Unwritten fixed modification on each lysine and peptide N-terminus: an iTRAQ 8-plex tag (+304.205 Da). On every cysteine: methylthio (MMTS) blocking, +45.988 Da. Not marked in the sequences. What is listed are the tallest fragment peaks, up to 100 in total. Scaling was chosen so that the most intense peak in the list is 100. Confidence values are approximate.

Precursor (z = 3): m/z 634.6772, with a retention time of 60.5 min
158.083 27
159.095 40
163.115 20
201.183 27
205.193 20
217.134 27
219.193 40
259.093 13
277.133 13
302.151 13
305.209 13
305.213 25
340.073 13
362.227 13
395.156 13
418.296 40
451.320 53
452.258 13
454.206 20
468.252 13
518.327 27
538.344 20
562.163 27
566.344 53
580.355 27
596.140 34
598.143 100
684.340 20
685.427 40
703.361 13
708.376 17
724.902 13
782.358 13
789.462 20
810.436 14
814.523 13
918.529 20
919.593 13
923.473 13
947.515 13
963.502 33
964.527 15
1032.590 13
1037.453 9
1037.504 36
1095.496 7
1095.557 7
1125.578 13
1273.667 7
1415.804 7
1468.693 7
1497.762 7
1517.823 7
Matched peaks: {"451.320": "y1 +K", "566.344": "y2 +D", "724.902": "y9(2+)", "454.206": "b1 +C", "923.473": "b5", "1037.504": "b6 +N", "305.213": "intact tag"}
Possible identities:
1) CNEIINWLDK: 90%
PTMs: only the fixed ones
Theoretical neutral mass: 1901.0000 Da
Measured neutral mass: 1901.010 Da
Order taken from the database: N2-I5, W7-L8

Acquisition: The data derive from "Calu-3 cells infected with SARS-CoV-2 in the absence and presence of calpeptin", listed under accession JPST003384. This one is from Homo sapiens. Conditions of this sample: strain: Calu-3; material: cells. Digest: trypsin. MS/MS acquired on TripleTOF 5600.